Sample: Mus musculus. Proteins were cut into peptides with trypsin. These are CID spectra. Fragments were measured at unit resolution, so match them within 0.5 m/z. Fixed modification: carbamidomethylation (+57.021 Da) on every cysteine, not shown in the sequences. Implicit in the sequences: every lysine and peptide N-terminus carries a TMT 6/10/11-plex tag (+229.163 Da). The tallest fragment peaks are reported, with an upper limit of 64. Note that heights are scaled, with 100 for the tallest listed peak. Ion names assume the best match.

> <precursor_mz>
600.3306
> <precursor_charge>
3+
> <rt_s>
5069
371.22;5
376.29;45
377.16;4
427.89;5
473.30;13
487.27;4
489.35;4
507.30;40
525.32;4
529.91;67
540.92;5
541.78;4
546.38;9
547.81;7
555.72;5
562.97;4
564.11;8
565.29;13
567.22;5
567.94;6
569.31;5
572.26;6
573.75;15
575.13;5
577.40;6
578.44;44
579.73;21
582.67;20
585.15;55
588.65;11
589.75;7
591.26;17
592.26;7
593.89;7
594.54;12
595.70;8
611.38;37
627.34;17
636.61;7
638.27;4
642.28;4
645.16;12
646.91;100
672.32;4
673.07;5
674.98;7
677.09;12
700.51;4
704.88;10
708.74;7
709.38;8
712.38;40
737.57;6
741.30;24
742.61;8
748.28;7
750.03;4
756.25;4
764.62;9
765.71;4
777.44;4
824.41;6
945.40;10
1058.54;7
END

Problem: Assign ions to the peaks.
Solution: 376.29 y1 | 507.30 y2 | 578.44 y3 | 741.30 y4 | 487.27 b3 | 945.40 b8 | 473.30 b8^2 | 1058.54 b9 | 529.91 b9^2 | 611.38 b10^2 | 646.91 b11^2 | 712.38 b12^2 | 546.38 a4 | 594.54 p-H2O^3 | 377.16 y1+i

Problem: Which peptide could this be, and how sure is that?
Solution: VTGSDAGQLYAMK (very high, 99%)

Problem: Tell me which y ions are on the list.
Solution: y1, y2, y3 and y4.

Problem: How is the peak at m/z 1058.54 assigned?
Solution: For m/z 1058.54, the assignment is b9: the first 9 residues (VTGSDAGQL), charge 1+.

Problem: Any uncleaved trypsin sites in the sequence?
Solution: Zero missed sites.

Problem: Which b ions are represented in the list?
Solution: b3, b8, b9, b10, b11 and b12.